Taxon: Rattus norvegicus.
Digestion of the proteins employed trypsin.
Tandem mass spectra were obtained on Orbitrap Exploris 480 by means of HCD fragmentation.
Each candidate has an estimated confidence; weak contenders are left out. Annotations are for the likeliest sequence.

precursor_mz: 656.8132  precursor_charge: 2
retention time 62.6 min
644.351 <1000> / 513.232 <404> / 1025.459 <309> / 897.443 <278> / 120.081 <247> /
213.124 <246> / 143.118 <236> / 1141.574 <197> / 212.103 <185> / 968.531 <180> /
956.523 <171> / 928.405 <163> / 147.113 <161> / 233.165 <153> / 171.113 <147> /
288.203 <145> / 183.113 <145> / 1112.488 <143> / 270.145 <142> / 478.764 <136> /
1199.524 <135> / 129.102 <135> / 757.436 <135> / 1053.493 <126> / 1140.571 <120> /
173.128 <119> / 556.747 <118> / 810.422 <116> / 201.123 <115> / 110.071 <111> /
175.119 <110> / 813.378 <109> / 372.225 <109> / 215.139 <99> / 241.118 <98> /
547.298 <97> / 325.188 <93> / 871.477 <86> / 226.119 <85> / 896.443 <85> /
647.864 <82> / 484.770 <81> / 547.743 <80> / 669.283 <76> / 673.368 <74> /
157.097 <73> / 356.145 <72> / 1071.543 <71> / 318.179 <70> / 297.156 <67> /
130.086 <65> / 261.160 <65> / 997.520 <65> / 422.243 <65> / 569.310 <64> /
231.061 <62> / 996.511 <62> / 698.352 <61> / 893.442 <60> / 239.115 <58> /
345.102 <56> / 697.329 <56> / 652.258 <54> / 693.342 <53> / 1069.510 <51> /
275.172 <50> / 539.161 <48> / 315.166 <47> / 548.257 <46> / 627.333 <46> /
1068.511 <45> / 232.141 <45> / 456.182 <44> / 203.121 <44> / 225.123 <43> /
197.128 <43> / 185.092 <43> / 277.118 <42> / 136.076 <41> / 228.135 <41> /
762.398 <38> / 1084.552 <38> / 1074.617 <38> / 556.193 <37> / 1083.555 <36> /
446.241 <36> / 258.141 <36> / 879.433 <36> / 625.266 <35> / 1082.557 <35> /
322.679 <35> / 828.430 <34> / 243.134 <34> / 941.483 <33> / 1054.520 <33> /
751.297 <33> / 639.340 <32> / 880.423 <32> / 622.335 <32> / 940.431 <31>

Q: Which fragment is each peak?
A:
m/z 120.081: immonium F
m/z 129.102: y1-H2O
m/z 130.086: y1-NH3
m/z 147.113: y1
m/z 173.128: a2
m/z 183.113: b2-H2O
m/z 201.123: b2
m/z 270.145: b3-H2O
m/z 275.172: y2
m/z 422.243: y3
m/z 513.232: y8++
m/z 547.743: y9-H2O++
m/z 556.747: y9++
m/z 569.310: y4
m/z 698.352: y5
m/z 751.297: int. PDDEFF
m/z 813.378: y6
m/z 928.405: y7
m/z 1025.459: y8
m/z 1112.488: y9
m/z 1199.524: y10

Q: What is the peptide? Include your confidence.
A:
1. LSSPDDEFFQK - probable